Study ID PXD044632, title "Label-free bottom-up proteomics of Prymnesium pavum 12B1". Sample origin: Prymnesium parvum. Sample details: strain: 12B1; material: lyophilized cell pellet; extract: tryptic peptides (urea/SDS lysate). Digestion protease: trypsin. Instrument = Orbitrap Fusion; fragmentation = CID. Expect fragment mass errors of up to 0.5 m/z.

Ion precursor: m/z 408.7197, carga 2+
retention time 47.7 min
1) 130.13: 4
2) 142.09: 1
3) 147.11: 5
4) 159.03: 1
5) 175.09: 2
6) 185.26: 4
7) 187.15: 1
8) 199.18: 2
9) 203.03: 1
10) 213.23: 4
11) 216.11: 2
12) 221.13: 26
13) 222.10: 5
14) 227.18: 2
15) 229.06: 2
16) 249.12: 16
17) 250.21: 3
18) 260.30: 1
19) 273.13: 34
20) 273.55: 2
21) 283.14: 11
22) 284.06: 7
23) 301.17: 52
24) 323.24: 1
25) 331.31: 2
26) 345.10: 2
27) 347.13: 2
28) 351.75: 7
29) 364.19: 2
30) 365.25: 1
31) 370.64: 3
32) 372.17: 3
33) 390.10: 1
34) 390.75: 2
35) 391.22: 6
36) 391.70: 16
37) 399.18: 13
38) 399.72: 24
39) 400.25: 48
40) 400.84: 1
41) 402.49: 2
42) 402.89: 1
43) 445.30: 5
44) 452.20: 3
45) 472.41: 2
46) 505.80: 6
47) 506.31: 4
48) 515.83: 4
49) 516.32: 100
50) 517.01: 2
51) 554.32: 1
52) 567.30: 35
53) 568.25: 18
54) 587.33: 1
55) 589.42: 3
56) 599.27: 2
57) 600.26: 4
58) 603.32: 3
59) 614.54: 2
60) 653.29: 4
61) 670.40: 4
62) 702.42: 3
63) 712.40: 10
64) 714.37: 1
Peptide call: NWANAIK
How sure: high, 99%
Molecular formula: C37H57N11O10
Theoretical neutral mass: 815.4290 Da
Matched intensity: 47%
Bonds covered: 5 of 6
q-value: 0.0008
From protein: Uncharacterized protein (AB1Y20_011558, A0AB34IJH0)
Protein's organism: Prymnesium parvum
Observed mass: 815.425 Da
Order not shown by the fragments: A5-I6
Peaks accounted for: y5 at 516.32, b2 at 301.17, a2 at 273.13, precursor-H2O^2 at 399.72, b2-H2O at 283.14, y6^2 at 351.75, y1 at 147.11, y4 at 445.30, b6 at 670.40, y1-NH3 at 130.13, b6-NH3 at 653.29, y6 at 702.42, b3 at 372.17, y3 at 331.31